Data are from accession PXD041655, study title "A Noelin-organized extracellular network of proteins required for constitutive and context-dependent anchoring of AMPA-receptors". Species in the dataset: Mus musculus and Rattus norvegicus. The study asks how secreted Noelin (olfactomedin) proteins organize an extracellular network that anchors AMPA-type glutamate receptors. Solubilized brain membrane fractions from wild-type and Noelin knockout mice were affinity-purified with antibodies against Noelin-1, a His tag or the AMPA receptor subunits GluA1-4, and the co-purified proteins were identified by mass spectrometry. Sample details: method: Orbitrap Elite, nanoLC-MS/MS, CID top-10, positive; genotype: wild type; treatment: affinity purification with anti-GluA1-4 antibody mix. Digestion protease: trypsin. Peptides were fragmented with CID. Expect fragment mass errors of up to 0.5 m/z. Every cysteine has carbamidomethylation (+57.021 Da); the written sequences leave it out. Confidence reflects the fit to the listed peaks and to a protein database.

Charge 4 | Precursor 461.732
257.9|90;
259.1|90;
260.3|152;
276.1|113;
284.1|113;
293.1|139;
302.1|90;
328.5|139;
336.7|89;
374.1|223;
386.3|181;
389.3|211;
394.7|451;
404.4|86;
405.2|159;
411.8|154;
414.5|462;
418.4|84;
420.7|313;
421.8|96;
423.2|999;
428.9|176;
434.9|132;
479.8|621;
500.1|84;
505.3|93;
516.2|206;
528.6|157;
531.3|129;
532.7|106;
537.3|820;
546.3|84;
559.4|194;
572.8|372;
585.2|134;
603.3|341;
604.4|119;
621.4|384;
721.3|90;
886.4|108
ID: (pyro)-QHRPTPADLGPGDTSRR
Probability correct: 99%
Calculated monoisotopic mass: 1842.9085 Da
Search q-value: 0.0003
Source protein: Centrosomal protein of 170 kDa protein B (Cep170b, Q80U49)
Position in protein: 1004-1020
Observed mass: 1842.899 Da
Order not fixed by the main ion series: Q1-H2, P4-T5, P11-G12, S15-R17
Ion assignments: y8++ = 423.2, y10++ = 537.3, y9++ = 479.8, y12+++ or y8-H2O++ = 414.5, y7++ = 394.7, y12++ = 621.4, y11++ = 572.8, b5+ = 603.3, b7++ = 386.3, b3+ = 405.2, y4++ = 260.3, b5-H2O+ = 585.2, b8-H2O++ = 434.9, b5+ M+1 = 604.4, b8+ = 886.4, y15+++ = 532.7, b5++ = 302.1, b12+++ = 404.4, y3+ = 418.4, b9++ = 500.1